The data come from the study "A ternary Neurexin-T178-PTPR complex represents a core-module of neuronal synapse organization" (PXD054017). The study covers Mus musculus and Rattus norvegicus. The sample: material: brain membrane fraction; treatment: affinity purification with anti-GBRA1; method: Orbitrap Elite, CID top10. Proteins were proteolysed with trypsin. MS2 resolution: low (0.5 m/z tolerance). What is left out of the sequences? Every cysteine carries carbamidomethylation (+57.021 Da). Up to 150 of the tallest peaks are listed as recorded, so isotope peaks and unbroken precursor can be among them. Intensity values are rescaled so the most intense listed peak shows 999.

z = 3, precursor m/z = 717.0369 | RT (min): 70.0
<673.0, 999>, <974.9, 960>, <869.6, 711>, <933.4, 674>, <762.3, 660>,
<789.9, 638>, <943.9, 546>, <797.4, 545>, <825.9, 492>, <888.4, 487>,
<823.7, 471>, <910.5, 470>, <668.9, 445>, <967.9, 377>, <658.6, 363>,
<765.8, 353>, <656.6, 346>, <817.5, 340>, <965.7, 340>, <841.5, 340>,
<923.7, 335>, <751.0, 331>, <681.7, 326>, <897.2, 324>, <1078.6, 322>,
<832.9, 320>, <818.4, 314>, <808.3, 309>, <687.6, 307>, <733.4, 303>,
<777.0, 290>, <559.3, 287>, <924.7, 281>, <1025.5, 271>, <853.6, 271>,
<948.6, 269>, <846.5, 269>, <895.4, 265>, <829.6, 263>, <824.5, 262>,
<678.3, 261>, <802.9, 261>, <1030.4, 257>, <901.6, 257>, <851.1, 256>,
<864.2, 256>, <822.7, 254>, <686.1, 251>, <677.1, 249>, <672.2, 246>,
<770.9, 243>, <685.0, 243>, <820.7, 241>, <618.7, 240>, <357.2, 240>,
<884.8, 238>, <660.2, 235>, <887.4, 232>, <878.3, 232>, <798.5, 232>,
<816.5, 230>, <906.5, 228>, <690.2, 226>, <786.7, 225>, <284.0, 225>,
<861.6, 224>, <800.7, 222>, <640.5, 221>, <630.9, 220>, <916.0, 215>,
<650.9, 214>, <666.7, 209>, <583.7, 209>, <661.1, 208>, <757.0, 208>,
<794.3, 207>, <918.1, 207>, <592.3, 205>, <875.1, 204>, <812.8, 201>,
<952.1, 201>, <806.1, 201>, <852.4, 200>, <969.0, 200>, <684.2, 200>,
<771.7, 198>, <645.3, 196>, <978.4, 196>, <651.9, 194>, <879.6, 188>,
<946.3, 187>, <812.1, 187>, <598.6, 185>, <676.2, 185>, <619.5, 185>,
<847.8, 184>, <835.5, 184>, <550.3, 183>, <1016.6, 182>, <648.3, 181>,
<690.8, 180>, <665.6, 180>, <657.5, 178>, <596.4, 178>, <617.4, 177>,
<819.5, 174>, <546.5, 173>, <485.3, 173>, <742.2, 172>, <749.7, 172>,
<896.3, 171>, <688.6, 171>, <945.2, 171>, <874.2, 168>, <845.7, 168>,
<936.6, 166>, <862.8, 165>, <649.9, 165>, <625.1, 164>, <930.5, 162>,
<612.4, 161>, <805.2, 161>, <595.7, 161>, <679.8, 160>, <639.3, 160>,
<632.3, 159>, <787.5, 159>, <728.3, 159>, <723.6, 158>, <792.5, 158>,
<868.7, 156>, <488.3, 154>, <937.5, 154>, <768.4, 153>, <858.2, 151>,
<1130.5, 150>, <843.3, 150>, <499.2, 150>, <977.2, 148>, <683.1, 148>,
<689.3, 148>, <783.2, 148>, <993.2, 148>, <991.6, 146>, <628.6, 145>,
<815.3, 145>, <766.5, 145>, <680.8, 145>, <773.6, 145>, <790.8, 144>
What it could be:
#1 (fo)-AIAQSGTAISSWSVNYQPLK, 0.70
Observed mass: 2148.089 Da
Peak annotations: y3 = 357.2; y4 = 485.3; b5 = 499.2; y5 = 648.3; b8 = 728.3; y6 = 762.3; y14^2+ = 797.4; y15^2+ = 825.9; b16^2+ = 832.9; b9 = 841.5; y7 = 861.6; y16^2+ = 869.6; b17^2+ = 897.2; y17^2+ = 933.4; y8 = 948.6; y19^2+ = 1025.5